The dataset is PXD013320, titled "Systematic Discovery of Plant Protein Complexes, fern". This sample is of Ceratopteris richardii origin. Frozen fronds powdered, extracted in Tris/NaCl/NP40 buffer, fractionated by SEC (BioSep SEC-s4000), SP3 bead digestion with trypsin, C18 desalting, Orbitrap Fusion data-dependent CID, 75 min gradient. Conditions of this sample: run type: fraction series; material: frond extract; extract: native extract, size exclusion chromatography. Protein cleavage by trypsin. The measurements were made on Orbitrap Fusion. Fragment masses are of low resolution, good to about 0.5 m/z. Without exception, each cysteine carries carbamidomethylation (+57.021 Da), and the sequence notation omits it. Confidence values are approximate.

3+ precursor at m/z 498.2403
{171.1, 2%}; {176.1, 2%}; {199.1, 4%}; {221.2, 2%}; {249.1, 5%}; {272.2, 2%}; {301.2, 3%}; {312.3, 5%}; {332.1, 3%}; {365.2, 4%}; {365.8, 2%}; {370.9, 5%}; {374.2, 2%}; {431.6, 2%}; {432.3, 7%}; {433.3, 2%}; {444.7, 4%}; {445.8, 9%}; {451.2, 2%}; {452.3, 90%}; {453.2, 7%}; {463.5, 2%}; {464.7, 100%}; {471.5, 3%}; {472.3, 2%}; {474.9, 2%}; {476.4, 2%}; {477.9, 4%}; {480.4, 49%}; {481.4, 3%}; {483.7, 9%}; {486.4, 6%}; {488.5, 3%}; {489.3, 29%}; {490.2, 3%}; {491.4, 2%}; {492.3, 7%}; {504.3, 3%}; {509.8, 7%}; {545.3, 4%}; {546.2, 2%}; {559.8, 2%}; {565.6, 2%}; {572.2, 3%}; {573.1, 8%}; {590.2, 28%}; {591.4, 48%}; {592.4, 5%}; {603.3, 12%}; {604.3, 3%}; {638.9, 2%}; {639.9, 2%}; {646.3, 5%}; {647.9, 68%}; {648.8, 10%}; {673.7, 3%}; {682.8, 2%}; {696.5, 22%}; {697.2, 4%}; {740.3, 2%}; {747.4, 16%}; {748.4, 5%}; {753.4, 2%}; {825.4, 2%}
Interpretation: TPLYDYHVENGGK
Conf.: 0.99
Mods: none
Precursor error: -0.2 ppm
Bonds covered: 8 of 12
Neutral mass: 1491.699 Da
Order not fixed by the main ion series: E9-K13
Explained peaks: 171.1 a2, 199.1 b2, 312.3 b3, 445.8 b7^2, 452.3 y8^2, 464.7 y12^3, 504.3 y5, 509.8 y9^2, 572.2 b5-H2O, 590.2 b5, 591.4 y10^2, 603.3 y6, 604.3 y6 M+1, 647.9 y11^2, 696.5 y12^2, 740.3 y7, 753.4 b6